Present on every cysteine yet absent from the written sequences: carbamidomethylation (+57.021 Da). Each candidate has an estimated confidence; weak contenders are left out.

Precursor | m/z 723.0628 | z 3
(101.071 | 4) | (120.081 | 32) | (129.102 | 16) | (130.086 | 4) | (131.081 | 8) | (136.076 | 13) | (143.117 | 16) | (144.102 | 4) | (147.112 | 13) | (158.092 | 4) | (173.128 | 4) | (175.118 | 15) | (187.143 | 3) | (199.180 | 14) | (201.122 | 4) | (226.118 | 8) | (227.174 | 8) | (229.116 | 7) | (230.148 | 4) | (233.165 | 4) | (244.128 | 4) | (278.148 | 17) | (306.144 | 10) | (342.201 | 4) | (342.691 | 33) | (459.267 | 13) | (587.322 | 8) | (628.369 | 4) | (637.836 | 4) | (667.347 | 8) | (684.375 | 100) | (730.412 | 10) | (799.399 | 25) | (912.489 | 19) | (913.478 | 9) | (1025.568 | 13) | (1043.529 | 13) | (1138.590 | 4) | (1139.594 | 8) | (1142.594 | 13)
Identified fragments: 684.375 -> y_6, 342.691 -> y_6(2+), 799.399 -> y_7, 912.489 -> y_8, 175.118 -> y_1, 199.180 -> LL-CO internal, 1142.594 -> b_12, 1025.568 -> y_9, 459.267 -> y_4, 1043.529 -> b_11, 667.347 -> y_6-NH3, 226.118 -> b_2-H2O, 587.322 -> y_5, 227.174 -> LL internal, 229.116 -> LD internal, 628.369 -> b_6, 230.148 -> KT internal, 158.092 -> y_1-NH3, 201.122 -> LD-CO internal, 342.201 -> LLD internal, 101.071 -> imm Q, 244.128 -> b_2
Peptide call: DKTIGIVDGSGVLLDPQGLNR (prob. 0.99)
Error: +1.0 ppm
Intensity explained: 64%
Backbone bonds with an ion: 10 of 20
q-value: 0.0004
Organism: Dictyostelium discoideum
Precursor neutral mass: 2166.167 Da
Stretches of unproven order: D1-K2, T3-I6, V7-G11, G18-N20

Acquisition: The study covers Dictyostelium discoideum and Salmonella enterica subsp. enterica serovar Typhimurium str. 14028S. The sample: fraction: gel slice 3. Digestion enzyme: trypsin. Setup: Q Exactive, HCD.